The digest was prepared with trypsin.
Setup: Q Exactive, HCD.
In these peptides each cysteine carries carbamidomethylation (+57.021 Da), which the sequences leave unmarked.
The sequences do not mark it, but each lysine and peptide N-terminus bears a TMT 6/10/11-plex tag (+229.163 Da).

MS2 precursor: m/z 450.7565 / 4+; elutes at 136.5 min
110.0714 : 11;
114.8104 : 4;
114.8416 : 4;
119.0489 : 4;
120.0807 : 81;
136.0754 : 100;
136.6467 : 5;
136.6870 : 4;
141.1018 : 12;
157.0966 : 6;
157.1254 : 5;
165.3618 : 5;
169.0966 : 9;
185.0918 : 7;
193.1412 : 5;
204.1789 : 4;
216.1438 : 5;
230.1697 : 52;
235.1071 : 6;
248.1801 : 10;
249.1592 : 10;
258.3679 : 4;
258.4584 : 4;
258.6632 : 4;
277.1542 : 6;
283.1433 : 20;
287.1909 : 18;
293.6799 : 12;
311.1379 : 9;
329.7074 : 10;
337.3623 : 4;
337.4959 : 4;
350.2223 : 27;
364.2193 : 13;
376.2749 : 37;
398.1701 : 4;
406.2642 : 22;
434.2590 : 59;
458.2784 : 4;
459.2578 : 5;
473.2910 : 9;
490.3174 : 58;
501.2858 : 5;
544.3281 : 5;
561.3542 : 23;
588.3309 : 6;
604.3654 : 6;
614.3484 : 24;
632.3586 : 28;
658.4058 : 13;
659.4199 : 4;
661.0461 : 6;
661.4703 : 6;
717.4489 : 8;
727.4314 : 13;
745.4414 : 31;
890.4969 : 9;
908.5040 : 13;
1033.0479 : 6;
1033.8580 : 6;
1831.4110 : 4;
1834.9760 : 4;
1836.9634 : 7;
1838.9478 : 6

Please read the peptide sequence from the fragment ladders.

The precursor at m/z 450.7565 with charge 4+ has a neutral mass of 1798.997 Da.

y series, C-terminal end first, starting from the mass of water plus a proton (19.018):
y1 376.2749: +357.2571 = K(+229.16)
y2 490.3174: +114.0425 = N
y3 561.3542: +71.0368 = A
y4 658.4058: +97.0516 = P
What remains between the final y ion and the whole peptide (MH+)? 1141.60 = residues not identified by this step

From a start of one proton (1.007), the b ions read from the N-terminal end:
b1 287.1909: +286.1836 = G with the terminal +229.16
b2 434.2590: +147.0681 = F
b4 632.3586: +198.0996 = perhaps P + T (order unknown)
b5 745.4414: +113.0828 = L/I
b6 908.5040: +163.0626 = Y

From b 908.5040, y 658.4058 and the neutral mass: 234.10 = perhaps A + Y, or F + S, or H + P (order unknown)

The steps fix GF<198.0996>LY<234.10>PANK, where a mass stands for residues that they leave open. L = Leu or Ile.

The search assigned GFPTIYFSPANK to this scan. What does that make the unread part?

PT accounts for the 198.0996 gap (calc. 198.100).
FS accounts for the 234.10 gap (calc. 234.100).
Whole peptide: calculated 1799.002 Da, measured 1798.997.

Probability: 99%
Annotated peaks:
120.0807 F immonium
136.0754 Y immonium
141.1018 PA-CO internal
157.0966 SP-CO internal
169.0966 PA internal
185.0918 SP internal
230.1697 whole tag
235.1071 FS internal
249.1592 IY-CO internal
277.1542 IY internal
283.1433 YF-CO internal
287.1909 b1
311.1379 YF internal
329.7074 y4^2+
364.2193 y5-H2O^2+
376.2749 y1
398.1701 YFS internal
406.2642 a2
434.2590 b2
459.2578 FPTI internal
473.2910 y2-NH3
490.3174 y2
544.3281 y3-NH3
561.3542 y3
604.3654 a4
614.3484 b4-H2O
632.3586 b4
658.4058 y4
717.4489 a5
727.4314 b5-H2O
745.4414 b5
890.4969 b6-H2O
908.5040 b6